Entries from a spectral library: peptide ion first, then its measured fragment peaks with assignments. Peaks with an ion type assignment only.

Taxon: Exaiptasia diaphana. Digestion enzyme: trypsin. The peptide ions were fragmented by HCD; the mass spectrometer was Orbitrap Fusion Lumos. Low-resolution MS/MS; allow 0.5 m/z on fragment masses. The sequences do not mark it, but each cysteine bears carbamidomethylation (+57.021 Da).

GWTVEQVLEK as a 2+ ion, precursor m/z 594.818
147.03/228 [y1]
159.05/179 [immonium W]
216.09/657 [a2]
226.04/85 [b2-H2O]
244.05/736 [b2]
276.04/136 [y2]
345.04/178 [b3]
389.13/206 [y3]
426.22/110 [b4-H2O]
488.20/154 [y4]
616.23/198 [y5]
745.29/734 [y6]
746.28/341 [y6 M+1]
844.38/490 [y7]
845.30/224 [y7 M+1]
945.37/999 [y8]
946.39/538 [y8 M+1]
How sure: very high, 99%